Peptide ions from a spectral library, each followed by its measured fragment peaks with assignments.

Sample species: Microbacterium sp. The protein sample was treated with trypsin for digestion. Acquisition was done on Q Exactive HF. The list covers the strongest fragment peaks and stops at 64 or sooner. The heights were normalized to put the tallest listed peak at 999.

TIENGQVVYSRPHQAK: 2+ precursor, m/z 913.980
[
187.144 [878] a2
212.345 [156]
215.139 [390] b2
300.129 [137] NGQ internal
344.181 [130] b3
346.210 [91] y3
580.321 [284] y5
625.290 [95] b6-H2O
742.388 [121] y13 2+
823.455 [369] y7
905.479 [90] parent-NH3 2+
986.516 [839] y8
1085.584 [999] y9
1184.649 [668] y10
1247.663 [122]
1312.710 [126] y11
1369.735 [326] y12
1481.754 [107] b13
1483.783 [166] y13
1612.805 [99] y14
]
Match confidence: very high, 99%